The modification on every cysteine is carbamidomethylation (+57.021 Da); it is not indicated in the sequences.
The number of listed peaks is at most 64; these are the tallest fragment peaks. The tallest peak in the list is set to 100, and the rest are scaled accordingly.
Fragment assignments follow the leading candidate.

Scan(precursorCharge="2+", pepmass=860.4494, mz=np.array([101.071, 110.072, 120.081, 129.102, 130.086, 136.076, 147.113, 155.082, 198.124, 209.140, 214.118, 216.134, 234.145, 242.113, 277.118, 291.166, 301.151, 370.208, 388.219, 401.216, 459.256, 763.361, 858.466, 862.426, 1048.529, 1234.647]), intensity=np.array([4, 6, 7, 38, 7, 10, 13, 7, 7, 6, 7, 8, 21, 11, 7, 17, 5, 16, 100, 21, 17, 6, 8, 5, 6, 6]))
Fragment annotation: 101.071 imm Q | 120.081 imm F | 129.102 y1-H2O | 130.086 y1-NH3 | 147.113 y1 | 155.082 internal PG | 214.118 internal VN | 216.134 y2-H2O | 234.145 y2 | 242.113 internal PGS | 277.118 internal FE | 291.166 y3 | 301.151 internal SVN | 370.208 y4-H2O | 388.219 y4 | 459.256 y5 | 763.361 b6 | 858.466 y9 | 862.426 b7 | 1048.529 b9
Interpretation: KTEQFEVSVNVAPGSK [almost certain]
Modified residues: none; Elemental formula: C75H122N20O26; Monoisotopic mass: 1718.8839 Da; Precursor mass error: +0.2 ppm; Explained intensity: 85%; Bonds covered: 8 of 15; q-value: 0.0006; Measured neutral mass: 1718.884 Da

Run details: Sample: Rattus norvegicus. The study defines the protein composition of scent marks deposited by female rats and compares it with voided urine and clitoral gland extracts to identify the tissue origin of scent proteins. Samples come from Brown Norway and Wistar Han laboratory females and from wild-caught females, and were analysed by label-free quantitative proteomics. Experimental condition: method: nanoLC-MS/MS, data-dependent acquisition, label-free. Proteins were digested with trypsin.